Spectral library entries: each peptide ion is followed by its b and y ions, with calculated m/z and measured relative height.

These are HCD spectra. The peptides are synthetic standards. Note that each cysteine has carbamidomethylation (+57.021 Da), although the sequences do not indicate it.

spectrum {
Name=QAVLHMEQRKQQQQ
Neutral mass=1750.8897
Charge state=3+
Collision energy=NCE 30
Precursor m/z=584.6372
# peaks
147.076[62.94] y1+ / 200.103[26.12] b2+ / 275.135[10.55] y2+
299.171[21.07] b3+ / 403.194[3.62] y3+ / 472.257[24.30] y7++
536.778[8.75] y8++ / 602.299[41.09] y9++ / 659.347[6.64] y5+
670.828[100.00] y10++ / 727.370[78.76] y11++ / 739.388[15.45] b12++
776.904[74.71] y12++ / 803.418[8.65] b13++ / 812.423[31.67] y13++
937.456[4.03] b8+ / 1203.590[4.82] y9+
}

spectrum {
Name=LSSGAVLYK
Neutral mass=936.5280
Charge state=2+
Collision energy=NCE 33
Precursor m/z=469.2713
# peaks
147.113[22.09] y1+ / 201.123[35.40] b2+ / 310.176[60.35] y2+
416.214[3.91] b5+ / 423.260[55.08] y3+ / 515.282[14.64] b6+
522.329[23.07] y4+ / 593.366[10.88] y5+ / 650.387[30.15] y6+
737.419[87.06] y7+ / 824.451[100.00] y8+
}

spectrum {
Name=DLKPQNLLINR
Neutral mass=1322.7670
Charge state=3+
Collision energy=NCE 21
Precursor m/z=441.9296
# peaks
175.119[3.07] y1+ / 201.627[4.03] y3++ / 229.118[11.41] b2+
258.169[5.87] y4++ / 289.162[13.95] y2+ / 291.666[1.26] b5++
314.711[2.09] y5++ / 348.687[19.48] b6++ / 357.213[0.87] b3+
371.732[0.31] y6++ / 402.246[100.00] y3+ / 405.229[14.89] b7++
461.771[1.92] b8++ / 484.288[5.53] y8++ / 515.330[90.19] y4+
548.335[42.26] y9++ / 582.325[9.02] b5+ / 604.877[0.84] y10++
628.414[7.87] y5+ / 696.367[51.90] b6+ / 742.457[3.76] y6+
809.452[18.38] b7+ / 870.516[0.31] y7+ / 922.536[2.02] b8+
967.568[0.38] y8+
}

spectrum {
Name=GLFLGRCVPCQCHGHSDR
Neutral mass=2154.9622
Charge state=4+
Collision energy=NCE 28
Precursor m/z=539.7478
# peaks
171.113[23.16] b2+ / 175.119[6.26] y1+ / 286.133[1.06] y5++
318.181[8.38] b3+ / 377.178[1.69] y3+ / 418.501[7.01] y10+++
434.678[1.16] y7++ / 498.707[1.13] y8++ / 571.258[6.38] y5+
575.909[44.68] y14+++ / 578.722[5.63] y9++ / 613.603[51.32] y15+++
627.249[50.63] y10++ / 662.626[100.00] y16+++ / 708.317[4.34] y6+
804.419[3.41] b7+ / 868.348[1.56] y7+ / 903.487[3.10] b8+
996.406[1.12] y8+
}

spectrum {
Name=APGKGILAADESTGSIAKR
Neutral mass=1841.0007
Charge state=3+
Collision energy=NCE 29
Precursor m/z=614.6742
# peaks
169.097[18.17] b2+ / 175.119[21.94] y1+ / 226.119[4.91] b3+
244.171[1.69] y4++ / 287.687[5.37] y5++ / 303.214[7.56] y2+
316.198[17.91] y6++ / 319.205[3.05] b7++ / 354.214[17.64] b4+
354.724[10.56] b8++ / 366.722[27.87] y7++ / 374.251[27.02] y3+
390.242[3.84] b9++ / 410.238[35.00] y8++ / 411.235[4.99] b5+
447.756[32.63] b10++ / 474.759[21.77] y9++ / 487.335[17.24] y4+
512.277[18.35] b11++ / 524.319[16.19] b6+ / 532.273[20.88] y10++
555.793[9.19] b12++ / 567.791[17.74] y11++ / 574.367[27.10] y5+
603.310[33.50] y12++ / 606.317[1.92] b13++ / 631.389[100.00] y6+
637.403[27.07] b7+ / 659.852[24.13] y13++ / 678.344[1.54] b15++
708.440[27.79] b8+ / 716.394[8.29] y14++ / 732.436[60.32] y7+
744.904[49.56] y15++ / 779.477[16.70] b9+ / 808.952[8.52] y16++
819.468[65.88] y8+ / 837.463[46.40] y17++ / 885.989[8.01] y18++
894.504[25.85] b10+ / 948.511[17.65] y9+ / 1023.547[12.68] b11+
1063.538[18.17] y10+ / 1110.579[4.45] b12+ / 1134.575[10.35] y11+
1205.612[7.17] y12+ / 1211.627[1.75] b13+ / 1318.696[1.93] y13+
}

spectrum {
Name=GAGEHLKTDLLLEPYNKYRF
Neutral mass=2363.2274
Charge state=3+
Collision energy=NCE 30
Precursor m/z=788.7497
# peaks
129.066[3.17] b2+ / 166.086[2.32] y1+ / 186.087[2.52] b3+
243.129[4.53] y3++ / 315.130[2.10] b4+ / 322.187[3.71] y2+
364.198[1.43] y5++ / 397.711[0.63] b8++ / 445.730[4.22] y6++
452.189[12.63] b5+ / 455.225[9.78] b9++ / 485.251[10.03] y3+
494.256[83.84] y7++ / 511.767[25.66] b10++ / 558.777[6.06] y8++
565.273[18.20] b6+ / 568.309[36.16] b11++ / 613.346[6.77] y4+
615.319[5.90] y9++ / 624.851[12.61] b12++ / 671.861[3.09] y10++
689.372[11.13] b13++ / 693.368[5.73] b7+ / 727.389[16.14] y5+
728.403[8.01] y11++ / 737.899[1.62] b14++ / 785.917[0.91] y12++
794.416[2.68] b8+ / 819.430[0.72] b15++ / 836.441[1.77] y13++
876.452[0.60] b16++ / 890.452[10.86] y6+ / 900.488[6.08] y14++
909.442[8.96] b9+ / 957.030[3.16] y15++ / 987.505[100.00] y7+
1022.527[12.40] b10+ / 1025.560[2.87] y16++ / 1116.547[26.49] y8+
1135.611[14.43] b11+ / 1229.631[16.78] y9+ / 1248.695[6.52] b12+
1342.715[2.71] y10+ / 1377.737[10.66] b13+
}

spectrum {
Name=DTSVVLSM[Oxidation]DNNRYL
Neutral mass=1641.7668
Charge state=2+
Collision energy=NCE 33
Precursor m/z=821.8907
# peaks
132.102[21.81] y1+ / 217.082[44.12] b2+ / 304.114[31.86] b3+
403.182[67.58] b4+ / 451.266[17.43] y3+ / 502.251[45.73] b5+
565.309[16.78] y4+ / 571.269[32.06] y9++ / 679.352[48.22] y5+
794.379[40.53] y6+ / 941.415[15.73] y7+ / 1028.447[100.00] y8+
1141.531[57.23] y9+ / 1240.599[47.73] y10+
}

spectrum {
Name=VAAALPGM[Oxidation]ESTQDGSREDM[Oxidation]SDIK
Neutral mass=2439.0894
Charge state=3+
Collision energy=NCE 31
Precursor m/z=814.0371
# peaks
147.113[8.15] y1+ / 171.113[17.41] b2+ / 242.150[60.55] b3+
260.197[22.40] y2+ / 313.187[45.31] b4+ / 375.224[2.36] y3+
426.271[14.15] b5+ / 609.291[7.72] y5+ / 792.844[4.06] y14++
857.365[4.85] y15++ / 959.394[8.59] y17++ / 1007.920[100.00] y18++
1064.462[7.02] y19++ / 1099.981[2.61] y20++ / 1135.499[3.69] y21++
1153.515[7.15] y10+
}

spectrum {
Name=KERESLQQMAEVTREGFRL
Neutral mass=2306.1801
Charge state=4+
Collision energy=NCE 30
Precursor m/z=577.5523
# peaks
132.102[23.77] y1+ / 315.664[2.46] b5++ / 372.206[13.42] b6++
436.235[35.94] b7++ / 439.746[4.75] y7++ / 479.582[3.31] y12+++
489.280[16.44] y8++ / 500.265[21.04] b8++ / 553.801[22.18] y9++
565.785[11.88] b9++ / 589.320[82.28] y10++ / 601.303[4.21] b10++
630.321[4.96] b5+ / 654.840[80.66] y11++ / 684.021[10.34] y17+++
718.869[100.00] y12++ / 727.036[27.32] y18+++ / 743.405[16.11] b6+
765.883[4.28] b13++ / 782.899[13.61] y13++ / 871.463[11.36] b7+
}

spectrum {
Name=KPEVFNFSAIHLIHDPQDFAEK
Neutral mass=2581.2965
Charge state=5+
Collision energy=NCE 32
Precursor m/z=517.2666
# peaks
147.113[21.83] y1+ / 226.155[20.06] b2+ / 276.155[7.93] y2+
347.193[10.96] y3+ / 355.198[26.73] b3+ / 417.703[27.91] y7++
454.266[100.00] b4+ / 475.217[3.83] y8++ / 483.909[7.12] y12+++
494.261[14.33] y4+ / 521.604[5.43] y13+++ / 543.746[11.87] y9++
545.283[11.69] y14+++ / 574.293[27.98] y15+++ / 600.288[5.23] y10++
601.334[32.62] b5+ / 609.288[14.05] y5+ / 623.316[7.91] y16+++
656.830[12.23] y11++ / 715.377[19.65] b6+ / 725.360[26.32] y12++
737.346[8.18] y6+ / 781.902[8.00] y13++ / 817.420[10.45] y14++
834.399[50.93] y7+ / 860.936[14.99] y15++ / 862.446[7.55] b7+
949.426[14.44] y8+ / 1086.485[10.24] y9+ / 1199.569[7.12] y10+
1312.653[4.83] y11+
}

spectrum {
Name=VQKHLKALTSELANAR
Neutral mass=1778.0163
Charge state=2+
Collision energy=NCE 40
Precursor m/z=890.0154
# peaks
175.119[33.03] y1+ / 228.134[33.67] b2+ / 246.156[6.01] y2+
356.229[5.88] b3+ / 360.199[6.70] y3+ / 431.225[13.83] y8++
431.236[13.83] y4+ / 493.288[6.01] b4+ / 544.320[29.88] y5+
606.372[13.65] b5+ / 673.363[5.77] y6+ / 712.404[8.89] y13++
734.467[3.46] b6+ / 760.395[15.75] y7+ / 805.504[2.86] b7+
861.442[31.37] y8+ / 974.527[41.85] y9+ / 1045.564[86.08] y10+
1173.659[100.00] y11+ / 1286.743[67.19] y12+ / 1423.802[21.64] y13+
1551.897[4.14] y14+
}

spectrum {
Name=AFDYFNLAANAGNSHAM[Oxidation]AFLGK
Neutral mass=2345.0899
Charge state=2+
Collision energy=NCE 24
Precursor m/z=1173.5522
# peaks
204.134[31.25] y2+ / 317.218[50.54] y3+ / 334.140[32.54] b3+
464.287[37.52] y4+ / 497.203[26.17] b4+ / 535.324[23.52] y5+
644.271[15.86] b5+ / 682.359[13.78] y6+ / 753.396[16.00] y7+
758.314[22.27] b6+ / 851.920[25.22] y17++ / 871.398[61.28] b7+
890.455[21.85] y8+ / 942.436[45.83] b8+ / 1006.986[36.60] y19++
1013.473[25.00] b9+ / 1064.500[15.59] y20++ / 1091.530[20.21] y10+
1148.552[54.69] y11+ / 1198.553[32.01] b11+ / 1219.589[41.60] y12+
1333.632[62.50] y13+ / 1404.669[89.50] y14+ / 1475.706[100.00] y15+
1588.790[23.17] y16+ / 1664.745[13.44] b16+ / 1702.833[19.02] y17+
}

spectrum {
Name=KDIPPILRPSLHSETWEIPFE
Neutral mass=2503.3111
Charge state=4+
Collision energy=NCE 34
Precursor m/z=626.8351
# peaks
148.060[52.20] y1+ / 244.129[13.32] b2+ / 295.129[50.29] y2+
357.213[27.22] b3+ / 392.182[100.00] y3+ / 454.266[3.08] b4+
467.298[1.33] b8++ / 485.621[2.30] b13+++ / 505.266[2.27] y4+
528.635[12.07] b14+++ / 559.340[0.96] b10++ / 562.318[33.72] b15+++
615.882[2.24] b11++ / 624.344[17.87] b16+++ / 664.403[1.04] b6+
667.358[57.91] b17+++ / 684.411[9.34] b12++ / 705.053[4.19] b18+++
727.928[5.22] b13++ / 786.427[1.32] b20+++ / 792.449[11.63] b14++
842.973[25.61] b15++ / 936.012[23.10] b16++ / 1000.534[38.04] b17++
1057.076[4.38] b18++
}

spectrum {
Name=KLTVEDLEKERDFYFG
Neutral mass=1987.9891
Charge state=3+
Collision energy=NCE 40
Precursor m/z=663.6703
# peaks
223.108[100.00] y2+ / 242.186[37.28] b2+ / 343.234[13.00] b3+
442.302[9.38] b4+ / 571.345[7.11] b5+ / 652.320[1.79] y10++
686.372[22.62] b6+ / 728.886[10.34] b12++ / 774.354[1.54] y12++
799.456[4.15] b7+ / 802.420[6.80] b13++ / 804.367[13.49] y6+
823.888[1.69] y13++ / 928.499[2.14] b8+ / 933.410[16.78] y7+
1061.505[22.84] y8+ / 1190.548[15.07] y9+ / 1303.632[5.78] y10+
}